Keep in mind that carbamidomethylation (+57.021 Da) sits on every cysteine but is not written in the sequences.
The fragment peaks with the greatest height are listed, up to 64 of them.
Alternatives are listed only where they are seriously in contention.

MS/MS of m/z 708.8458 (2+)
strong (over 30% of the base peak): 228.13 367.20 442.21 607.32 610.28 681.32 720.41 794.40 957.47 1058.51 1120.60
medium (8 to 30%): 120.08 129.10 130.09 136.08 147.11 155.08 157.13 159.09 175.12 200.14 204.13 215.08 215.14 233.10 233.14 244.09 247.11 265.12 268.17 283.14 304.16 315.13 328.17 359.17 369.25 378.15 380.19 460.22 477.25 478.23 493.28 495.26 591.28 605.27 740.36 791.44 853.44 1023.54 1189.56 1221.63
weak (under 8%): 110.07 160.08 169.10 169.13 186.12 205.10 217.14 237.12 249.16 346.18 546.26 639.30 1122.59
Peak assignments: 147.11 -> y1, 204.13 -> y2, 367.20 -> y3, 495.26 -> y4, 610.28 -> y5, 681.32 -> y6, 794.40 -> y7, 957.47 -> y8, 1058.51 -> y9, 1189.56 -> y10, 228.13 -> b2, 359.17 -> b3, 460.22 -> b4, 129.10 -> y1-H2O, 130.09 -> y1-NH3, 186.12 -> y2-H2O, 477.25 -> y4-H2O, 442.21 -> b4-H2O, 605.27 -> b5-H2O, 200.14 -> a2, 205.10 -> internal MT-CO, 215.08 -> internal MT-H2O, 233.10 -> internal MT, 237.12 -> internal TY-CO, 244.09 -> internal DQ, 247.11 -> internal TY-H2O, 265.12 -> internal TY, 315.13 -> internal ADQ, 328.17 -> internal IMT-H2O, 346.18 -> internal IMT, 136.08 -> Imm-Y
Suggested sequence: [Carbamyl]-AIMTYLADQYGK
How sure: 0.90
Theoretical neutral mass: 1415.6755 Da
Precursor error: +1.1 ppm
Share of listed intensity explained: 62%
Backbone bonds with an ion: 10 of 11
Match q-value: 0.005
Protein's organism: Apis mellifera
Residues whose order the peaks leave open: A1-I2

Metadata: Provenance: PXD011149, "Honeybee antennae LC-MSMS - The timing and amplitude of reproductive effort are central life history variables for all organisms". The origin of the sample is Apis mellifera. Digested with trypsin. Instrument: Q Exactive.